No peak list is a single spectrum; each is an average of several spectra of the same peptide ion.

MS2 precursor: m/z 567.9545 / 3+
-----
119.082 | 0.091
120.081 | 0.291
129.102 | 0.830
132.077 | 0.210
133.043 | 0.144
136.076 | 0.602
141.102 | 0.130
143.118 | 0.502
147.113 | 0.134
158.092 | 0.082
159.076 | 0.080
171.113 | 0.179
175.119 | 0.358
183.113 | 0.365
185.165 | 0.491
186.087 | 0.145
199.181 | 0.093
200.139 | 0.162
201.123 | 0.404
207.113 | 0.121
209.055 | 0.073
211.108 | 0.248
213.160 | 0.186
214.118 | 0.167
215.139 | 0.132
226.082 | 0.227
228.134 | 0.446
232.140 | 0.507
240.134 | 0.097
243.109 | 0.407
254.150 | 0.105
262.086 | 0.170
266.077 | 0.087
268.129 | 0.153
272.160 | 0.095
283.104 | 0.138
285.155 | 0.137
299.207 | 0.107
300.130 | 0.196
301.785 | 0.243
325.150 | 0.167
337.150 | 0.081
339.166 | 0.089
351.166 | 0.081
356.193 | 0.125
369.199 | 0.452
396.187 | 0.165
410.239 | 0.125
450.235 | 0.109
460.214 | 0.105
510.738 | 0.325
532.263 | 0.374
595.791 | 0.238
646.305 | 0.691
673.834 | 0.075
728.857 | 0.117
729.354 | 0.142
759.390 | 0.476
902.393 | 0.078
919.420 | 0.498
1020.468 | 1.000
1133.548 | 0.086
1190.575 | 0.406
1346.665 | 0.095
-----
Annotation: 175.119 [y1], 232.140 [y2], 369.199 [y3], 532.263 [y4], 646.305 [y5], 759.390 [y6], 919.420 [y7], 460.214 [y7++], 1020.468 [y8], 510.738 [y8++], 1133.548 [y9], 1190.575 [y10], 595.791 [y10++], 1346.665 [y12], 673.834 [y12++], 228.134 [b2], 356.193 [b3], 158.092 [y1-NH3], 902.393 [y7-NH3], 728.857 [y13-H2O++], 729.354 [y13-NH3++], 211.108 [b2-NH3], 339.166 [b3-NH3], 396.187 [b4-NH3], 200.139 [a2], 143.118 [int GI-CO], 171.113 [int GI], 186.087 [int QG], 214.118 [int GVG], 215.139 [int IT], 243.109 [int NQ], 254.150 [int GIT-H2O], 262.086 [int TC(cam)], 272.160 [int GIT], 285.155 [int QGV], 300.130 [int NQG], 133.043 [imm(C(cam))], 136.076 [imm(Y)]
Peptide call: INQGVGITC(cam)LNYHGR - almost certain, 99%
Mods: carbamidomethylation on C9; Intensity explained: 67%; Bond coverage: 12 of 14; Stretches of unproven order: I1-N2, G4-V5

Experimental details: Species of origin: Escherichia coli. Fragmentation used: HCD.